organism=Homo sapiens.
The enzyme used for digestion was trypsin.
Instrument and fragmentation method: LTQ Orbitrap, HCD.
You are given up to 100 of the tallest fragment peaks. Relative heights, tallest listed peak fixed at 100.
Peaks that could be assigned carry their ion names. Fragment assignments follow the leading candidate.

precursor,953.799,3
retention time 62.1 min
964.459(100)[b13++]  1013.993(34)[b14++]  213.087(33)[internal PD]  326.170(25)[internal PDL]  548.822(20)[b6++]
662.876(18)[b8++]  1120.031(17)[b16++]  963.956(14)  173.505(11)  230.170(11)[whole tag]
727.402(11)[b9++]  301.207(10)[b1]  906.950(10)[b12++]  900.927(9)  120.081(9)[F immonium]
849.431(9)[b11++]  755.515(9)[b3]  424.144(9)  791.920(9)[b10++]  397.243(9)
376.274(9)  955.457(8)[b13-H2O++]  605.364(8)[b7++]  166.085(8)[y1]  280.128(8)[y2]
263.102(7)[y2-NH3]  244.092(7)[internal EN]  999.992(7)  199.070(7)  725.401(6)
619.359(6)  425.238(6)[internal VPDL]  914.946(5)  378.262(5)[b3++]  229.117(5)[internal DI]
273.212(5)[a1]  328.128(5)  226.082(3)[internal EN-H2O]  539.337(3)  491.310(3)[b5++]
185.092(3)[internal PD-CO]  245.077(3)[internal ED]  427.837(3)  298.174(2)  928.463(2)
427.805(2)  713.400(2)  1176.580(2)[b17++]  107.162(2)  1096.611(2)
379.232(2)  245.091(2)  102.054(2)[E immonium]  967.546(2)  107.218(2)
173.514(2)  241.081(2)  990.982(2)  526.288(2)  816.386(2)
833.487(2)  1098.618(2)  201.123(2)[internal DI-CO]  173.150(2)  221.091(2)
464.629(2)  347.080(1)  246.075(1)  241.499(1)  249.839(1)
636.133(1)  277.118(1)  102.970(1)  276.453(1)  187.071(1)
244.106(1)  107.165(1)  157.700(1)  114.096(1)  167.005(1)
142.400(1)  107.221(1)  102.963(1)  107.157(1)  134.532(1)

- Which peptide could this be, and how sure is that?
  [TMT6plex]-APK[TMT6plex]PEDIDEEDDDVPDLVENF
Conf.: confident

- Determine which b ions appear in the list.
  b1, b3, b5, b6, b7, b8, b9, b10, b11, b12, b13, b14, b16 and b17.

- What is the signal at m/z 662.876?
  Peak m/z 662.876 -> b8++: the first 8 residues (APKPEDID), charge 2+.

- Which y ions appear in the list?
  y1 and y2.